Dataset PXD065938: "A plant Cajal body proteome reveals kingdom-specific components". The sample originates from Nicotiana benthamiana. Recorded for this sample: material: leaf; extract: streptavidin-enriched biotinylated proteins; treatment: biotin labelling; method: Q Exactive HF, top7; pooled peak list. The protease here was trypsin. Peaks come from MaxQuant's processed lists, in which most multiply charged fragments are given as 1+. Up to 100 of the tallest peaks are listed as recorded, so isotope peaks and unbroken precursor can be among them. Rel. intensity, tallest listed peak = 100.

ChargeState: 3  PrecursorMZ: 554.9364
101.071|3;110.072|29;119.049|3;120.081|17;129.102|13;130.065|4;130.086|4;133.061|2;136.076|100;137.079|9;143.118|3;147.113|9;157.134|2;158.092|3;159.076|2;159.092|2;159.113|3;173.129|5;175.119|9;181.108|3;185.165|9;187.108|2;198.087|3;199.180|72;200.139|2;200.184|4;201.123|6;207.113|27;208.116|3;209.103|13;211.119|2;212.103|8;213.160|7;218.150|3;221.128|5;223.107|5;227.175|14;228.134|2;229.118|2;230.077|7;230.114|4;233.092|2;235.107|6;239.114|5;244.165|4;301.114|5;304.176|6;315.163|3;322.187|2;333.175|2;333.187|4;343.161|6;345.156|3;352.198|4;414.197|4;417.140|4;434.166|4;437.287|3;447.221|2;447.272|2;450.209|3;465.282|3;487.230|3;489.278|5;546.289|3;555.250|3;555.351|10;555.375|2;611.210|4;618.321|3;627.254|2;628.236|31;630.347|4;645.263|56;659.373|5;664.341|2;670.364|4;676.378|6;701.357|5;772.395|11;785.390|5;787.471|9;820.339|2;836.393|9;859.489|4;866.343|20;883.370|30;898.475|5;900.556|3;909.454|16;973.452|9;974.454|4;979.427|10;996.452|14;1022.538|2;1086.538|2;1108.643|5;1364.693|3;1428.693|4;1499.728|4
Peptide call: YADNLLHAM[+15.9949]EGVSAR
Confidence: 99%
Modifications: oxidation on M9; Formula: C70H111N21O24S; Error: +2.5 ppm; Bonds covered: 9 of 14; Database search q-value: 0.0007; Residues the ladder does not order: D3-L5, A8-M9, G11-V12, S13-A14
Peak assignments: 110.072 immonium H; 136.076 immonium Y; 137.079 immonium Y isotope; 158.092 y1-NH3; 175.119 y1; 207.113 a2; 208.116 a2 isotope; 235.107 b2; 301.114 int(ADN); 322.187 int(LHA); 333.187 y3; 343.161 int(DNL); 414.197 int(ADNL); 487.230 y9++; 489.278 y5; 618.321 y6; 701.357 y7-CH4SO; 772.395 y8-CH4SO; 836.393 y8; 909.454 y9-CH4SO; 973.452 y9; 974.454 y9 isotope; 1022.538 y10-CH4SO; 1086.538 y10; 1364.693 y13-CH4SO; 1428.693 y13; 1499.728 y14